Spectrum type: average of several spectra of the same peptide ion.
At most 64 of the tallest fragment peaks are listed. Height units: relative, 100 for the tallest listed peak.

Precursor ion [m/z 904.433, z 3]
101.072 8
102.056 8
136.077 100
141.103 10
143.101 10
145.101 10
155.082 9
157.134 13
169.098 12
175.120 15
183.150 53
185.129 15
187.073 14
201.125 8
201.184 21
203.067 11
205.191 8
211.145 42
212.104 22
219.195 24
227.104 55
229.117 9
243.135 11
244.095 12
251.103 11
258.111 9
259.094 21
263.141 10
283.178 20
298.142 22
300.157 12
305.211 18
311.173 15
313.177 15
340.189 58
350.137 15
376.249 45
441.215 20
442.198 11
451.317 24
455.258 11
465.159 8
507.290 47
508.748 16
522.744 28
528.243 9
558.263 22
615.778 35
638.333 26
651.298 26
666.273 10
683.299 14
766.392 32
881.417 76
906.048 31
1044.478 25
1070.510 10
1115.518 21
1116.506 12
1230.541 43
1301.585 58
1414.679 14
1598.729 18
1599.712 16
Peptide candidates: {"[iTRAQ8plex]-AMMQDYADAIDSILAGN[Deamidated]GNPLEP": 0.85, "[iTRAQ8plex]-AMMQDYADAIDSILAGNGN[Deamidated]PLEP": 0.15}
PTMs: an iTRAQ 8-plex tag on the N-terminus and deamidation on N17; Formula: C109[13C]7H183N28[15N]O41S2; Protein match: Prophage integrase IntZ (intZ, P76542); Location: 379-401; Stretches of unproven order: D11-N19, P20-P23
Labelled peaks for the leading candidate:
  101.072 Imm-Q
  102.056 Imm-E
  136.077 Imm-Y
  157.134 internal AI-CO
  183.150 internal PL-CO
  185.129 internal AI
  187.073 internal AD
  201.125 internal SI
  203.067 internal DS
  211.145 internal PL
  212.104 internal NP
  227.104 y(2)-H2O
  229.117 internal ID
  243.135 internal LE
  244.095 internal QD
  258.111 internal ADA
  300.157 internal DAI
  305.211 cleaved tag
  340.189 y(3)-H2O
  350.137 internal DYA
  376.249 b(1)
  455.258 y(4)
  465.159 internal DYAD
  507.290 b(2)
  638.333 b(3)
  766.392 b(4)
  881.417 b(5)
  1044.478 b(6)
  1115.518 b(7)
  1116.506 b(7) 13C
  1230.541 b(8)
  1301.585 b(9)
  1414.679 b(10)
  1598.729 b(12)-H2O
  1599.712 b(12)-NH3

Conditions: Sample origin: Escherichia coli. How were the ions fragmented? By HCD.